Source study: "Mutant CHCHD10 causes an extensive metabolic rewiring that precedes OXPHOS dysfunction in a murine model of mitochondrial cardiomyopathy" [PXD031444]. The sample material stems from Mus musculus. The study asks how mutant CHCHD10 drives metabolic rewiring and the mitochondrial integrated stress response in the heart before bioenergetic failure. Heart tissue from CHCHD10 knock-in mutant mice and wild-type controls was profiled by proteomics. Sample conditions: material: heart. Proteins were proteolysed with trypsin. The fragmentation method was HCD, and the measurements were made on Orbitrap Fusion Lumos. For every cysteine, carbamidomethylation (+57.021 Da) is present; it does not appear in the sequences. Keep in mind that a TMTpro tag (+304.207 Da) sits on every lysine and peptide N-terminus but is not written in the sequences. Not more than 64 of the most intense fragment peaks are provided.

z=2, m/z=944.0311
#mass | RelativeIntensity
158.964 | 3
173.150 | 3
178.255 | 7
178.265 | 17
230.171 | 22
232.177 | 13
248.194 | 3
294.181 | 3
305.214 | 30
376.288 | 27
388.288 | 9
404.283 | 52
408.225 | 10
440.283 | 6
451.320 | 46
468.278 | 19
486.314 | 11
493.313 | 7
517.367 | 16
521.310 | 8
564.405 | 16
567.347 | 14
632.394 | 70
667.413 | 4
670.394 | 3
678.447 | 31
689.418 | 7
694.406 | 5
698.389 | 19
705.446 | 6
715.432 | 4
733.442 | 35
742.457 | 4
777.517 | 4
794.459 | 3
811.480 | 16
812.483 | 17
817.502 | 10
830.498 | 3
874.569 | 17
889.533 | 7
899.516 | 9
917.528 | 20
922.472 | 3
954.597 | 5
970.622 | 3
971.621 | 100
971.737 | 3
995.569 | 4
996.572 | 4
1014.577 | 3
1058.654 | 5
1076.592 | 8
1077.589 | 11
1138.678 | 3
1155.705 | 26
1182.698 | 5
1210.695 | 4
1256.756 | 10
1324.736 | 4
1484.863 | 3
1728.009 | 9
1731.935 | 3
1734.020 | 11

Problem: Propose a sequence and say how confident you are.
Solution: YVMLPVADQDK (99%)

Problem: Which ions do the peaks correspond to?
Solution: 305.21 [cleaved tag]; 440.28 [a1]; 451.32 [y1]; 468.28 [b1]; 567.35 [b2]; 670.39 [a3]; 694.41 [y3]; 698.39 [b3]; 1076.59 [y7]
Likely co-fragmented peptide: VLDTPSPPVNLK (2+), giving 517.37 [b2]; 564.41 [y2]; 632.39 [b3]; 678.45 [y3]; 733.44 [b4]; 777.52 [y4]; 830.50 [b5]; 874.57 [y5]; 917.53 [b6]; 971.62 [y6]; 1014.58 [b7]; 1058.65 [y7]; 1155.71 [y8]; 1210.70 [b9]; 1256.76 [y9]; 1324.74 [b10]; 1484.86 [y11]